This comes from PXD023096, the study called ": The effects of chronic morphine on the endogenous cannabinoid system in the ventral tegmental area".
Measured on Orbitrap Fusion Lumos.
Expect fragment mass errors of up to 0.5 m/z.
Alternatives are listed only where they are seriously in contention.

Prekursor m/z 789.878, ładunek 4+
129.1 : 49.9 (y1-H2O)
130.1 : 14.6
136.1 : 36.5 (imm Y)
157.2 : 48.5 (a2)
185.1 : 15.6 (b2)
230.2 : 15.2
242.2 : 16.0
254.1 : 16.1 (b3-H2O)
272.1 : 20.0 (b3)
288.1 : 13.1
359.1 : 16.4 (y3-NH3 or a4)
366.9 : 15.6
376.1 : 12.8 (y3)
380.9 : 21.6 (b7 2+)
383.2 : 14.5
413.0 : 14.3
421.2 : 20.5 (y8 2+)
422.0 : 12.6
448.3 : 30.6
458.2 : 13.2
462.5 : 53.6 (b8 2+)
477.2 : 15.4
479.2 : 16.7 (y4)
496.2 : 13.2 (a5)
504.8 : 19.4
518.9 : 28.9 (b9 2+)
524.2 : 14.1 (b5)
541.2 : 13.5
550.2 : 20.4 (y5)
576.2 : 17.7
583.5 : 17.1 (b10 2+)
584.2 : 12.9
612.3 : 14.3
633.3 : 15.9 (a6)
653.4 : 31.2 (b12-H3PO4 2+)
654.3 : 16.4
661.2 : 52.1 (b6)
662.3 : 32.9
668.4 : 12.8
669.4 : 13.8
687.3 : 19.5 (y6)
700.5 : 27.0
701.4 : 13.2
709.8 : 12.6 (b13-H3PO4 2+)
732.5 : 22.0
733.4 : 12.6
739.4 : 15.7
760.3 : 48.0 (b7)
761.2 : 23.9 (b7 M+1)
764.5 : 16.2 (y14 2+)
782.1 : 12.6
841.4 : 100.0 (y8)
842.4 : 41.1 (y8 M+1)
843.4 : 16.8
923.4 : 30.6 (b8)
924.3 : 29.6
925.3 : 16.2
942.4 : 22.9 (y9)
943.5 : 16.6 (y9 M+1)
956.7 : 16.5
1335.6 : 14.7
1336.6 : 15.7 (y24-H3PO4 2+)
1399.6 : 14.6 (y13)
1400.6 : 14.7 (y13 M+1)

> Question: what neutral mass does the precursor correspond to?
Using (m/z − 1.00728) × 4, the mass is 3155.483 Da.

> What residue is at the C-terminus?
Lysine [K].

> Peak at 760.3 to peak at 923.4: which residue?
A gap of 163.1 fits tyrosine (Y), residue mass 163.1.

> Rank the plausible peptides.
ALSDHHVYLEGT[Phospho]LLKPNM[Oxidation]VTPGHACTQK
Estimated confidence: 98%

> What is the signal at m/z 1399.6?
The peak at m/z 1399.6 is the ion y13, which here means the last 13 residues (PNMVTPGHACTQK), charge 1+.